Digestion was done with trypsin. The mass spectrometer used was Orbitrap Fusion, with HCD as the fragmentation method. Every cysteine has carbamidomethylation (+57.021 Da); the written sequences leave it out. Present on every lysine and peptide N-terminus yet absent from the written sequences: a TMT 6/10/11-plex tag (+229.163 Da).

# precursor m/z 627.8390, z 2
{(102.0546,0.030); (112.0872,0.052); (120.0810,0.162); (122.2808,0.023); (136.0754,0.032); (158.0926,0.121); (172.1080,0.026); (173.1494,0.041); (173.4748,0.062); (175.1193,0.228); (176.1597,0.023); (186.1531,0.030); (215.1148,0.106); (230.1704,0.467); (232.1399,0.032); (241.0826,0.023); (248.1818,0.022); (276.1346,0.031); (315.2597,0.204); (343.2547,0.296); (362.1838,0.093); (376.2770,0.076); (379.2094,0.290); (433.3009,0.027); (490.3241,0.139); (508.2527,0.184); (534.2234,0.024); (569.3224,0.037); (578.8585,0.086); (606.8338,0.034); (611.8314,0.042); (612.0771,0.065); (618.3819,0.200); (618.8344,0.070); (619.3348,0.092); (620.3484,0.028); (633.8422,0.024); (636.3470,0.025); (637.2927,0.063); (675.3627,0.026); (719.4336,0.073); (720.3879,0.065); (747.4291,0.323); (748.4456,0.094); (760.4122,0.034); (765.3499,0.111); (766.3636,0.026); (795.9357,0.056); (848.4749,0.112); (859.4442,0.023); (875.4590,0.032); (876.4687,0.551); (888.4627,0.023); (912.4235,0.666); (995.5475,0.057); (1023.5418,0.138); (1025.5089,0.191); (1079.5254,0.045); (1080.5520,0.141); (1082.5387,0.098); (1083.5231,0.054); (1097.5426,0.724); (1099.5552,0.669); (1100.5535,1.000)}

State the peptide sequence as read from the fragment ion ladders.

The neutral mass of the precursor (m/z 627.8390, 2+) is 1253.663 Da.

The y series is read from the C-terminus and starts from water plus a proton (19.018):
y1 175.1193: +156.1015 = R
y2 232.1399: +57.0206 = G
y3 379.2094: +147.0695 = F
y4 508.2527: +129.0433 = E
y5 637.2927: +129.0400 = E
y6 765.3499: +128.0572 = Q
y7 912.4235: +147.0736 = F
How far from the last y ion to MH+? 342.25 = L/I with the terminal +229.16

We read the b series from the N-terminus, starting from a proton (1.007):
b1 343.2547: +342.2474 = L/I with the terminal +229.16
b2 490.3241: +147.0694 = F
b3 618.3819: +128.0578 = Q
b4 747.4291: +129.0472 = E
b5 876.4687: +129.0396 = E
b6 1023.5418: +147.0731 = F
b7 1080.5520: +57.0102 = G
The last b ion falls 156.11 short of MH+ minus water, which corresponds to R

The peptide IFQEEFGR is the match, with a theoretical mass of 1253.661 Da. These steps cannot tell L from I.

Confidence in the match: 99%
Peak annotations: 175.12 is y1, 232.14 is y2, 379.21 is y3, 508.25 is y4, 637.29 is y5, 765.35 is y6, 912.42 is y7, 343.25 is b1, 490.32 is b2, 618.38 is b3, 747.43 is b4, 876.47 is b5, 1023.54 is b6, 1080.55 is b7, 158.09 is y1-NH3, 215.11 is y2-NH3, 362.18 is y3-NH3, 859.44 is b5-NH3, 315.26 is a1, 719.43 is a4, 848.47 is a5, 995.55 is a6, 618.83 is precursor-H2O^2, 276.13 is int(FQ), 534.22 is int(FQEE), 102.05 is imm. E, 112.09 is imm. R-NH3, 120.08 is imm. F, 230.17 is whole tag, 619.33 is precursor-H2O^2 iso1